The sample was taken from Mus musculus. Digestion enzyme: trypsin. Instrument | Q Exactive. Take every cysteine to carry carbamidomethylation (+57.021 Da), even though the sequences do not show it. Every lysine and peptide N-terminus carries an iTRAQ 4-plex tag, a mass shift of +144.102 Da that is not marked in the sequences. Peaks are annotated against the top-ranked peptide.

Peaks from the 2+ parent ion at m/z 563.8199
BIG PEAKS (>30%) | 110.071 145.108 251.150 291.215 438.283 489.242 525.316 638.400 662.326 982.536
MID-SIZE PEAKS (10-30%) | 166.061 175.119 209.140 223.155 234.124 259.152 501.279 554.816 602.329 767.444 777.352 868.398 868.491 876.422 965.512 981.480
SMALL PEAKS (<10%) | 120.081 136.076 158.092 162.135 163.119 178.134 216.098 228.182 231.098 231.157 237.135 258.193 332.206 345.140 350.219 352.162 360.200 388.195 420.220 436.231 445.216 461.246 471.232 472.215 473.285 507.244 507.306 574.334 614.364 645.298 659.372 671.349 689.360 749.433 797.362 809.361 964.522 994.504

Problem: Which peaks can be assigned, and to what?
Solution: 291.215 (y1), 438.283 (y2), 525.316 (y3), 638.400 (y4), 767.444 (y5), 868.491 (y6), 259.152 (b1), 360.200 (b2), 489.242 (b3), 602.329 (b4), 689.360 (b5), 507.306 (y3-H2O), 749.433 (y5-H2O), 471.232 (b3-H2O), 472.215 (b3-NH3), 671.349 (b5-H2O), 231.157 (a1), 332.206 (a2), 461.246 (a3), 574.334 (a4), 554.816 (parent-H2O^2), 231.098 (int. TE), 120.081 (F immonium), 145.108 (intact tag)

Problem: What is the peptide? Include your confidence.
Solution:
1. NTEISFK (99%)